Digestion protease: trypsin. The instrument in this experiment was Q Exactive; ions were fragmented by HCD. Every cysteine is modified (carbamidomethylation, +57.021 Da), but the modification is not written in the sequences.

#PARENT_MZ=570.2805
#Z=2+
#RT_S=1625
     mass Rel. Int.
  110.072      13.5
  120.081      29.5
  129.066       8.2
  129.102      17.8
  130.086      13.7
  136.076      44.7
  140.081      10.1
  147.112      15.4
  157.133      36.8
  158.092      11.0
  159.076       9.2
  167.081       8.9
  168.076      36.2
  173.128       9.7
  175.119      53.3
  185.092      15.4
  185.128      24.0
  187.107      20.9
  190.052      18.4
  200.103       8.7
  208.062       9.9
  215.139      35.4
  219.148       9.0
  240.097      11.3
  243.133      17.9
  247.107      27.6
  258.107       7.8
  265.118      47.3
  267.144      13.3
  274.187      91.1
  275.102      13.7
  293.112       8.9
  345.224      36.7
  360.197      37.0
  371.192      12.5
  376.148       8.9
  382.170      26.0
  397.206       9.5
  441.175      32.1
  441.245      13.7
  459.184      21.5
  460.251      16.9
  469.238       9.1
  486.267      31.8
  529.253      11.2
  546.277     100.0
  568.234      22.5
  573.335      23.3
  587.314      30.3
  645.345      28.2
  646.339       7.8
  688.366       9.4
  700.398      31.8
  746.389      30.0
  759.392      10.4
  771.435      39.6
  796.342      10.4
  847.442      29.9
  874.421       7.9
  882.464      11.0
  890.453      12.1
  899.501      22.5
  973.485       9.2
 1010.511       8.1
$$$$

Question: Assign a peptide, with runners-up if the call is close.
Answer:
1) EYTTVWGQR, probability 0.99

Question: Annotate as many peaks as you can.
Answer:
* 136.08 = Imm-Y
* 158.09 = y1-17
* 175.12 = y1
* 265.12 = a2
* 275.10 = b2-18
* 293.11 = b2
* 360.20 = y3
* 376.15 = b3-18
* 529.25 = y4-17
* 546.28 = y4
* 645.35 = y5
* 746.39 = y6
* 847.44 = y7
* 1010.51 = y8

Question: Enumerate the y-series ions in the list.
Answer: y1, y3, y4, y5, y6, y7 and y8.

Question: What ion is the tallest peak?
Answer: The ion observed at m/z 546.277 is y4. It represents the last 4 residues (WGQR), charge 1+.

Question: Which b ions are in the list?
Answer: b2.

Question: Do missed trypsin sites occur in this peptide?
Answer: No site was missed.